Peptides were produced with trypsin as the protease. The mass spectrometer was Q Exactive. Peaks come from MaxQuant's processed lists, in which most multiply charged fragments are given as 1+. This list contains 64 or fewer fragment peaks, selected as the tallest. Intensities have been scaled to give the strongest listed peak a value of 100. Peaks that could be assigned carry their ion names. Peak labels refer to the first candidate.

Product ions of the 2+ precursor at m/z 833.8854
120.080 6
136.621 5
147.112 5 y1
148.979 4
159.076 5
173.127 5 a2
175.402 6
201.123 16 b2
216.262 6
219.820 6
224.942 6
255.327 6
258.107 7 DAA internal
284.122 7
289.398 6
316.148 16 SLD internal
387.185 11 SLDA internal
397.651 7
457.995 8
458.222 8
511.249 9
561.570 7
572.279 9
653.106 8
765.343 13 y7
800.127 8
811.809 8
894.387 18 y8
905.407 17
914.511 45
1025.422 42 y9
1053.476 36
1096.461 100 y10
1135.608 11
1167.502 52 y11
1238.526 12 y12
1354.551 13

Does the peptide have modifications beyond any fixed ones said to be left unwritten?
No, there is none to report.

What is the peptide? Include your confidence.
LSLDAAAMEDMAETAK
Reliability: 99%

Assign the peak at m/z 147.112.
Identity of m/z 147.112: y1 - the last residue (K), charge 1+.

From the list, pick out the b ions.
b2.